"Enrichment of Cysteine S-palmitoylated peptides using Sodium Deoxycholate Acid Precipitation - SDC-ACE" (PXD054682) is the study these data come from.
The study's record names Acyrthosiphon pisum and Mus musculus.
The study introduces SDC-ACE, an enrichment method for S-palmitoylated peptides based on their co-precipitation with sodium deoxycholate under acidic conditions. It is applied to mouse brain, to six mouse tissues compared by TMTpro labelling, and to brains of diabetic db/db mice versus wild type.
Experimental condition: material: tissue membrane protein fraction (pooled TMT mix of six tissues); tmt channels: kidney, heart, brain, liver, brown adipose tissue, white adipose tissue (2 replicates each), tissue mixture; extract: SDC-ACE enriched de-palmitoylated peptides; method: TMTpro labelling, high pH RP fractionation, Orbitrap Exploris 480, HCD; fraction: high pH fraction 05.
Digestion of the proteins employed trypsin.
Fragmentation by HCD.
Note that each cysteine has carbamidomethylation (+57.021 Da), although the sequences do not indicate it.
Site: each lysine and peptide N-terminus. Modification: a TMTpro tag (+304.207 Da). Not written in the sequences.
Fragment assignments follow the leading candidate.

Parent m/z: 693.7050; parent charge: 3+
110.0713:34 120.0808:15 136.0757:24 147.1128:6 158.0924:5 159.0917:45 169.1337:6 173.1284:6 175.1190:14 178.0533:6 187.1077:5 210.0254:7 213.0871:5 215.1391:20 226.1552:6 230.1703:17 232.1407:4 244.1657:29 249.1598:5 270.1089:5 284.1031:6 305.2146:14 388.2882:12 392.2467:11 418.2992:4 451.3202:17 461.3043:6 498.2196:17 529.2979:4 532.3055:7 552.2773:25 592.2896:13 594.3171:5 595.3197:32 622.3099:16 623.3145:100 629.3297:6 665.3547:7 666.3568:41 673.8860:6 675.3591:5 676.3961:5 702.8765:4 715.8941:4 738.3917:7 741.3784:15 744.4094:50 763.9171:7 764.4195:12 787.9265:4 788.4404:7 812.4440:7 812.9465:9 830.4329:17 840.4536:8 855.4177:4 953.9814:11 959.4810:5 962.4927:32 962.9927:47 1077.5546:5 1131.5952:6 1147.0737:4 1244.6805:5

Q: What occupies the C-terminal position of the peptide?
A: R, that is, arginine.

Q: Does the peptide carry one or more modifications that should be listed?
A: None to report.

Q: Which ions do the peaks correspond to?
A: 175.1190 [y(1) +R] | 232.1407 [y(2) +G] | 675.3591 [y(6)] | 788.4404 [y(7) +L] | 1131.5952 [y(10) +SQQ] | 1244.6805 [y(11) +L] | 744.4094 [y(13)++ +SR] | 830.4329 [y(15)++ +GD] | 592.2896 [b(3) +DGD] | 702.8765 [b(10)++] | 738.3917 [b(11)++ +A] | 787.9265 [b(12)++ +V] | 158.0924 [y(1)-NH3] | 392.2467 [a(1)] | 305.2146 [tag ion]

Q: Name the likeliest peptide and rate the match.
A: DGDSRLSQQLAVLCGR
Est. probability: 99%

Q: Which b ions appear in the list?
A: b3, b10, b11 and b12.

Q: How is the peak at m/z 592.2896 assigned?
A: The peak at m/z 592.2896 comes from b(3), that is, the first 3 residues (DGD), charge 1+.

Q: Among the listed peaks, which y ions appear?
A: y1, y2, y6, y7, y10, y11, y13 and y15.

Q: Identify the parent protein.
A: Cubilin (Cubn, Q9JLB4, Mus musculus), residues 2041 to 2056.